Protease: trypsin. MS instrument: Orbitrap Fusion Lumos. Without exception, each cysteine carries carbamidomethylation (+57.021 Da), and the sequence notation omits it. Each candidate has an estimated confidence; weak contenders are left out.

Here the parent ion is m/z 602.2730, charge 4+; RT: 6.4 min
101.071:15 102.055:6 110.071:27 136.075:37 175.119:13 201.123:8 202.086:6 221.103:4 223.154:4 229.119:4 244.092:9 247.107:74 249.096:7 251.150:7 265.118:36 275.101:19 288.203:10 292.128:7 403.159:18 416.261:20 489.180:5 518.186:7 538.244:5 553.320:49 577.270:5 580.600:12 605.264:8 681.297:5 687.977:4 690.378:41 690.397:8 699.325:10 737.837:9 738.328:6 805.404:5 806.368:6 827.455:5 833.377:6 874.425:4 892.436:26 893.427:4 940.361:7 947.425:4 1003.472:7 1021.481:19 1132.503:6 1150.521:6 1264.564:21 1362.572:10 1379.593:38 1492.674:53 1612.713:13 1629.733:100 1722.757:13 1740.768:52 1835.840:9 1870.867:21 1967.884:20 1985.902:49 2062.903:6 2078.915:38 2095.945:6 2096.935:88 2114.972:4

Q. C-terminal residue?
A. R, arginine.

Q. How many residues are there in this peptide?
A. Residue count: 19.

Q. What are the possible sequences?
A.
1) EYQDLQHLDNEESDHHQLR, confident, 99%

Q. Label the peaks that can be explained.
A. 101.071: imm(Q) | 102.055: a1 | 110.071: imm(H) | 136.075: imm(Y) | 175.119: y1 | 201.123: internal DL-CO | 223.154: internal HL-CO | 229.119: internal DL | 244.092: internal QD | 251.150: internal HL | 265.118: a2 | 275.101: b2-H2O | 288.203: y2 | 292.128: internal YQ | 403.159: b3-H2O | 416.261: y3 | 518.186: b4-H2O | 553.320: y4 | 681.297: y11-H2O^2+ | 690.378: y5 | 737.837: y12-H2O^2+ | 738.328: y12-NH3^2+ | 805.404: y6 | 806.368: y13-H2O^2+ | 874.425: y7-H2O | 892.436: y7 | 1003.472: y8-H2O | 1021.481: y8 | 1132.503: y9-H2O | 1150.521: y9 | 1264.564: y10 | 1362.572: y11-NH3 | 1379.593: y11 | 1492.674: y12 | 1612.713: y13-NH3 | 1629.733: y13 | 1740.768: y14-NH3 | 1870.867: y15 | 1967.884: y16-H2O | 1985.902: y16 | 2095.945: y17-H2O | 2096.935: y17-NH3

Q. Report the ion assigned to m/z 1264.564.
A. Peak at m/z 1264.564, assigned y10: the last 10 residues (NEESDHHQLR), charge 1+.